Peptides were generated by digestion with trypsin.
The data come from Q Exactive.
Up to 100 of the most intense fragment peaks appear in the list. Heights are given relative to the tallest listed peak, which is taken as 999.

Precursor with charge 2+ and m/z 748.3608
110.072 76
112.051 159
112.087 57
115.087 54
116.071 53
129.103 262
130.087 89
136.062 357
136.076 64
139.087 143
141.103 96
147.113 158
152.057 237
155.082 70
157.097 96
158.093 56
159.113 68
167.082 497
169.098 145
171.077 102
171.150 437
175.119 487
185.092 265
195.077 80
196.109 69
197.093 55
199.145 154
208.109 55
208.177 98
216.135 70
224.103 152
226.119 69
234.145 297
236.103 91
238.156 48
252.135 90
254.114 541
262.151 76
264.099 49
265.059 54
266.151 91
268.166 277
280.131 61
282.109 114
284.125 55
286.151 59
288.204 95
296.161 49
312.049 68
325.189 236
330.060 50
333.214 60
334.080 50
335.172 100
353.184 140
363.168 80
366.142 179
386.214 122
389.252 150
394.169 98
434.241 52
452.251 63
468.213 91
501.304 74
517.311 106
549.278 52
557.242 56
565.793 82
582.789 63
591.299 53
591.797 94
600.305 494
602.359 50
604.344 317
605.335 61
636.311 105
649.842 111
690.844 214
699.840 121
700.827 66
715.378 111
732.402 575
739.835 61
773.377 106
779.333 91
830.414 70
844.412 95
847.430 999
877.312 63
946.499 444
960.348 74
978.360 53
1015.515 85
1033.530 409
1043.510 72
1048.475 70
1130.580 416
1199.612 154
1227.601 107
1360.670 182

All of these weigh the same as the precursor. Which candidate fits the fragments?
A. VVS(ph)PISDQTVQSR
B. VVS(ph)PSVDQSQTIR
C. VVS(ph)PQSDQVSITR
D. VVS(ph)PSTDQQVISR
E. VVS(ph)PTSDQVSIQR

B
Matched b and y ions by option: 7 for A, 13 for B, 7 for C, 9 for D and 7 for E.

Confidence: 0.99
What each peak is:
- 112.087: R-NH3 immonium
- 157.097: PS-CO internal
- 158.093: y1-NH3
- 167.082: PS-H2O internal
- 171.150: a2
- 175.119: y1
- 185.092: PS internal
- 199.145: b2
- 265.059: S(ph)P internal
- 268.166: b3-H3PO4
- 288.204: y2
- 366.142: b3
- 389.252: y3
- 452.251: b5-H3PO4
- 517.311: y4
- 565.793: y10^2
- 600.305: y11-H3PO4^2
- 604.344: y5
- 649.842: y12-H3PO4^2
- 715.378: y6-NH3
- 732.402: y6
- 847.430: y7
- 946.499: y8
- 1015.515: y9-H2O
- 1033.530: y9
- 1130.580: y10
- 1199.612: y11-H3PO4